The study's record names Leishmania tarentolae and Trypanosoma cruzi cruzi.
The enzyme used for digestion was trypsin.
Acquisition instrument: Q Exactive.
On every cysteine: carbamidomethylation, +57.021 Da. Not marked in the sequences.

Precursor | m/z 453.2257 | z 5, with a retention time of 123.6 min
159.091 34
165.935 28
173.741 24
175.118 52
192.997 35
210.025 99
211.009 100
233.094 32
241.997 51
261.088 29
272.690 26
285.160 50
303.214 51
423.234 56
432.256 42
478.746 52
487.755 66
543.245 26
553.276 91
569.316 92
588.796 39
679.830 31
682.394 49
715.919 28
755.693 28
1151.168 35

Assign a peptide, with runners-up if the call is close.
VGSEEKWAQAAMEYLHEKR
Est. probability: 0.99

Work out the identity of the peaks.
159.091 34 immonium W
165.935 28 ?
173.741 24 ?
175.118 52 y1
192.997 35 ?
210.025 99 ?
211.009 100 ?
233.094 32 int ME-CO
241.997 51 ?
261.088 29 int ME
272.690 26 ?
285.160 50 y4++
303.214 51 y2
423.234 56 y6++
432.256 42 y3
478.746 52 y7-H2O++
487.755 66 y7++
543.245 26 ?
553.276 91 y8++
569.316 92 y4
588.796 39 y9++
679.830 31 y11-NH3++
682.394 49 y5
715.919 28 ?
755.693 28 ?
1151.168 35 ?

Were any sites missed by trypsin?
Number missed: 2, directly after K6 and K18.

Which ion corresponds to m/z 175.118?
m/z 175.118 is due to y1, that is, the last residue (R), charge 1+.

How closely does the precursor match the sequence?
Theoretical m/z = 453.2253, thus error = +1.0 ppm.

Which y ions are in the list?
y1, y2, y3, y4, y5, y6, y7, y8 and y9.